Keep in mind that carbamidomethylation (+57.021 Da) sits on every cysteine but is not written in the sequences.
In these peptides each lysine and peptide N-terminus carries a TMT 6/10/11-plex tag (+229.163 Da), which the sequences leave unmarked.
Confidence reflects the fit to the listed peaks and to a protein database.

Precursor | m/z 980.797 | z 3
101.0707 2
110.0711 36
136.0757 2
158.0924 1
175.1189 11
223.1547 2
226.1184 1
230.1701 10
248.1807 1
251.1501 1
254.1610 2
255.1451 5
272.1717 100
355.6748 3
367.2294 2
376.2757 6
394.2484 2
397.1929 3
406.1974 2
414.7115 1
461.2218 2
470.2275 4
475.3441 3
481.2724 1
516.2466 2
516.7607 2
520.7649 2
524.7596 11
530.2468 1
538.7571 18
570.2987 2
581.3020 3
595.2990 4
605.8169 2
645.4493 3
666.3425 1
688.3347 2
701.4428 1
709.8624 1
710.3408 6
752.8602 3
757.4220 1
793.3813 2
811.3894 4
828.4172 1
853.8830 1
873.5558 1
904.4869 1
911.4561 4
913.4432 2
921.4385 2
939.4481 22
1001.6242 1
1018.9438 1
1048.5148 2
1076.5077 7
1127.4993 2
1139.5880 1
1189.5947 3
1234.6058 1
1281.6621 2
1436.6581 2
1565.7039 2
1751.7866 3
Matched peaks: y1 +R (175.1189) | y2 +P (272.1717) | y7 (757.4220) | y8 +F (904.4869) | y11 +SNE (1234.6058) | y13 +SD (1436.6581) | y14 +E (1565.7039) | y15 +W (1751.7866) | b1 +H (367.2294) | b2 +N (481.2724) | b4 +ND (710.3408) | b4^2 (355.6748) | b5 +T (811.3894) | b5^2 (406.1974) | b6 +Q (939.4481) | b6^2 (470.2275) | b7 +H (1076.5077) | b7^2 (538.7571) | b8 +I (1189.5947) | b8^2 (595.2990) | b9^2 +W (688.3347) | b10^2 +E (752.8602) | b12^2 +SD (853.8830) | b15^2 +SNE (1018.9438) | y1-NH3 (158.0924) | y2-H2O (254.1610) | y2-NH3 (255.1451) | b5-H2O (793.3813) | b5-H2O^2 (397.1929) | b6-H2O (921.4385) | b6-H2O^2 (461.2218) | b7-NH3^2 (530.2468) | a6 (911.4561) | a7 (1048.5148) | int. HI-CO (223.1547) | int. HI (251.1501) | int. IWES (516.2466) | immonium Q (101.0707) | immonium H (110.0711) | tag ion (230.1701)
Putative peptide: HNNDTQHIWESDSNEFSVIADPR
Assignment confidence: very high, 99%
Modified residues: only the fixed ones; Molecular formula: C123[13C]4H187N36[15N]O44; Intensity explained: 84%; Bonds covered: 14 of 22; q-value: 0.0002; Neutral mass: 2939.369 Da

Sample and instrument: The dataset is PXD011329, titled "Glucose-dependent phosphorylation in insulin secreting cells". Organism: Rattus norvegicus. Conditions of this sample: strain: INS-1E; material: cell lysate; medium: Krebs-Ringer bicarbonate HEPES buffer; extract: TiO2 phosphopeptide-enriched; multiplexed conditions: high glucose 16.7 mM and low glucose 2.5 mM at 5, 30 and 60 min. The enzyme used for digestion was trypsin. Data were collected on LTQ Orbitrap Elite.